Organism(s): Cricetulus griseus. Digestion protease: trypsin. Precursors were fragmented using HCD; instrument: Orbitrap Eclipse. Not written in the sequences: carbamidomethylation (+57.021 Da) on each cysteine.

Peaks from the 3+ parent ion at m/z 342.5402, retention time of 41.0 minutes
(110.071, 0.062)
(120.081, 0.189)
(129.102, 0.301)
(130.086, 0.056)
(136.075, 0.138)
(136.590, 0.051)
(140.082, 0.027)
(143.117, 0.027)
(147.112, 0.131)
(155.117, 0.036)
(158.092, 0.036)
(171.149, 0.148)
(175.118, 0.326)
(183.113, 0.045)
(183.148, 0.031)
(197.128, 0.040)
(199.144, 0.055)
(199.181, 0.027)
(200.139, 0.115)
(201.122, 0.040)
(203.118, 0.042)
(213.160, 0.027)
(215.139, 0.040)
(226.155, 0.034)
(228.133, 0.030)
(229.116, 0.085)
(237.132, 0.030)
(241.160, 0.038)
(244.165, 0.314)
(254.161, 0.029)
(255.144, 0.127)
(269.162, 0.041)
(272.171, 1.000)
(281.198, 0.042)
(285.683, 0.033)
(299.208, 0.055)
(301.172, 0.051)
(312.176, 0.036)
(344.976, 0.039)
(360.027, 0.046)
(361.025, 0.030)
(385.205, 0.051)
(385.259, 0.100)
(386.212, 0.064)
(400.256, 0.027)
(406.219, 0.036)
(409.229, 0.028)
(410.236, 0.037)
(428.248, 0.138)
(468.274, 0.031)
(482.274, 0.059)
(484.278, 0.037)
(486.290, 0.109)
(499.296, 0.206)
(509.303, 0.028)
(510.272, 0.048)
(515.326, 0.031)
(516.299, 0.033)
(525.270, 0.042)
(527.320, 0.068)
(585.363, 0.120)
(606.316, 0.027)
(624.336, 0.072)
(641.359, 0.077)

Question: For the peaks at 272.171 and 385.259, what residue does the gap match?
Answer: That is a gap of 113.088, so it matches leucine or isoleucine (L/I) (residue mass 113.084).

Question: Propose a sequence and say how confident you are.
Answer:
1. AKVEVNIPR: 0.99

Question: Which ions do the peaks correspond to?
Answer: 272.171 -> y2, 175.118 -> y1, 499.296 -> y4, 428.248 -> b4, 255.144 -> y2-NH3, 200.139 -> b2, 385.259 -> y3, 229.116 -> int. VE, 641.359 -> b6, 624.336 -> b6-NH3, 527.320 -> b5, 482.274 -> y4-NH3, 299.208 -> b3, 136.590 -> y2 2+, 183.113 -> b2-NH3, 281.198 -> b3-H2O, 201.122 -> int. VE-CO, 410.236 -> b4-H2O, 158.092 -> y1-NH3, 312.176 -> b6-H2O 2+, 228.133 -> int. NI, 254.161 -> y2-H2O, 509.303 -> b5-H2O, 400.256 -> a4

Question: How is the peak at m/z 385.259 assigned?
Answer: The peak at m/z 385.259 is assigned to y3, which represents the last 3 residues (IPR), charge 1+.

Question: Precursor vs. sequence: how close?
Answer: Referenced to the computed m/z of 342.5416, the error is -4.0 ppm.

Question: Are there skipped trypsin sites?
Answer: 1, after K2.